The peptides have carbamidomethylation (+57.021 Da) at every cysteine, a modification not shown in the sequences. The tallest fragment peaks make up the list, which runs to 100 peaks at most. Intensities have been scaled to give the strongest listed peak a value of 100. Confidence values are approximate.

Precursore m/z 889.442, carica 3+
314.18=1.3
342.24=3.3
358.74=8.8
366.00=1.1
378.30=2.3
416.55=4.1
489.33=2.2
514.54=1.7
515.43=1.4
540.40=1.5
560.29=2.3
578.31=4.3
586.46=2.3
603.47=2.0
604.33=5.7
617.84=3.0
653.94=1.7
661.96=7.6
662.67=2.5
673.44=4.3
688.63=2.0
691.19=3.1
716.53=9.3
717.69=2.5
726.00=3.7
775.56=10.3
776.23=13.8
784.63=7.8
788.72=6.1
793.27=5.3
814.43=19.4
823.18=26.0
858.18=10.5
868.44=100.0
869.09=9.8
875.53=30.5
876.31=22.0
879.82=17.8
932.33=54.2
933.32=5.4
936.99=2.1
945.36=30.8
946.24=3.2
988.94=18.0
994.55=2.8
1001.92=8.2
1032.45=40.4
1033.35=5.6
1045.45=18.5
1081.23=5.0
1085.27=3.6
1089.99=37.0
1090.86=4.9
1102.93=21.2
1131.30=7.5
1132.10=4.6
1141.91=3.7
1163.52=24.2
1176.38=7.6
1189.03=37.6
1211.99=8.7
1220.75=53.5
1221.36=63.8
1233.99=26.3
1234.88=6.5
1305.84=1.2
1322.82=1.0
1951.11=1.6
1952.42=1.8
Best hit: (+26)-SLDM(ox)DSIIAEVKAQYEDIANRSR
Assignment confidence: fairly high
Explained intensity: 40%; Bonds covered: 13 of 22; Protein: Keratin, type II cytoskeletal 8 (KRT8, P05787); Taxon: Homo sapiens
Interpreted peaks:
314.18,a3
342.24,b3
358.74,y6++
416.55,y7++
489.33,b4
603.47,y5
604.33,b5
661.96,y11++
691.19,b6
716.53,y6
717.69,y6 13C
726.00,y12++
775.56,y13++
814.43,y7-NH3 or y21+++
875.53,y15++
932.33,y16++
988.94,y17++
1032.45,b18++ or y18++
1089.99,y19++
1163.52,y20++
1211.99,y21-H2O++ or y21-NH3++
1220.75,y21++

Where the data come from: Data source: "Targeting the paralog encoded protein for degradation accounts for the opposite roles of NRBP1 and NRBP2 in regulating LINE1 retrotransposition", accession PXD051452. Derived from Homo sapiens. CHAPS lysis, anti-NRBP1/2 or IgG immunoprecipitation on Protein G Dynabeads, 4–12% Bis-Tris gel, in-gel trypsin digestion; nanoLC C18 on LTQ Orbitrap XL (TOP5) or Orbitrap Elite (TOP25), data-dependent acquisition. The sample: strain: MCF-7; material: cells; extract: immunoprecipitate, in-gel trypsin digest. The enzyme used for digestion was trypsin. Expect fragment mass errors of up to 0.5 m/z.